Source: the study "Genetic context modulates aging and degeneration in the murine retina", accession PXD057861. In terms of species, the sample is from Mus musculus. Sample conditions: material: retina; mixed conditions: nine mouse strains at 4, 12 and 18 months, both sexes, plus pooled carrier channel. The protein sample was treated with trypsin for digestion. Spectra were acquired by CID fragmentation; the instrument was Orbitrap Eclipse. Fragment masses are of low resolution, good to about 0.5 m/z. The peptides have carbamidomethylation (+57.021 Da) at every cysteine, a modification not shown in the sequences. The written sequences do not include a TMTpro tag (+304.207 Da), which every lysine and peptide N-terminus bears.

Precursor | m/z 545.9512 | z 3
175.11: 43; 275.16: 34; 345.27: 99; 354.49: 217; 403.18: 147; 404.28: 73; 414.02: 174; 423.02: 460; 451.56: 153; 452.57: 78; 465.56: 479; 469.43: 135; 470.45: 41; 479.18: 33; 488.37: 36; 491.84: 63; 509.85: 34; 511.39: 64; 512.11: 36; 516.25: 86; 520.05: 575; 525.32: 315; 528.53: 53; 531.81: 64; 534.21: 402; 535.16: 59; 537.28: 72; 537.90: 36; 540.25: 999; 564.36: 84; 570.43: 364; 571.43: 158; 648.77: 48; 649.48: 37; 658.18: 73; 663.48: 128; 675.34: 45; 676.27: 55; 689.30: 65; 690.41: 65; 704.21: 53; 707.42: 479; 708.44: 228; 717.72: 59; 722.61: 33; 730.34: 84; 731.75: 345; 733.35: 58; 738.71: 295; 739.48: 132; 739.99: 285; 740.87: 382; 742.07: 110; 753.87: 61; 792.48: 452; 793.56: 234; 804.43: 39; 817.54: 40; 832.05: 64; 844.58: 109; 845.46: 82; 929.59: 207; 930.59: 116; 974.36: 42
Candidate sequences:
  VCVEHHTFFR | very strong
Molecular formula: C68[13C]7H111N19[15N]2O18S
Calculated mass: 1634.8312 Da
Precursor error: +0.3 ppm
Cleavages seen: 7 of 9
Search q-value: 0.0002
Precursor neutral mass: 1634.832 Da
Order not shown by the fragments: V1-C2
Peak identities:
175.11: 43 "y(1)"; 275.16: 34 "?"; 345.27: 99 "y(5)-H2O^2+"; 354.49: 217 "y(5)^2+"; 403.18: 147 "?"; 404.28: 73 "?"; 414.02: 174 "y(6)-H2O^2+"; 423.02: 460 "y(6)^2+"; 451.56: 153 "?"; 452.57: 78 "?"; 465.56: 479 "b(5)^2+"; 469.43: 135 "y(3)"; 470.45: 41 "y(3) isotope"; 479.18: 33 "?"; 488.37: 36 "?"; 491.84: 63 "?"; 509.85: 34 "?"; 511.39: 64 "?"; 512.11: 36 "?"; 516.25: 86 "?"; 520.05: 575 "?"; 525.32: 315 "?"; 528.53: 53 "?"; 531.81: 64 "?"; 534.21: 402 "b(6)^2+"; 535.16: 59 "?"; 537.28: 72 "?"; 537.90: 36 "?"; 540.25: 999 "precursor-H2O^3+"; 564.36: 84 "b(2)"; 570.43: 364 "y(4)"; 571.43: 158 "y(4) isotope"; 648.77: 48 "?"; 649.48: 37 "?"; 658.18: 73 "?"; 663.48: 128 "b(3)"; 675.34: 45 "?"; 676.27: 55 "?"; 689.30: 65 "?"; 690.41: 65 "y(5)-NH3"; 704.21: 53 "?"; 707.42: 479 "y(5)"; 708.44: 228 "y(5) isotope"; 717.72: 59 "?"; 722.61: 33 "?"; 730.34: 84 "?"; 731.75: 345 "b(9)^2+"; 733.35: 58 "?"; 738.71: 295 "?"; 739.48: 132 "?"; 739.99: 285 "?"; 740.87: 382 "?"; 742.07: 110 "?"; 753.87: 61 "?"; 792.48: 452 "b(4)"; 793.56: 234 "b(4) isotope"; 804.43: 39 "?"; 817.54: 40 "?"; 832.05: 64 "?"; 844.58: 109 "y(6)"; 845.46: 82 "?"; 929.59: 207 "b(5)"; 930.59: 116 "b(5) isotope"; 974.36: 42 "?"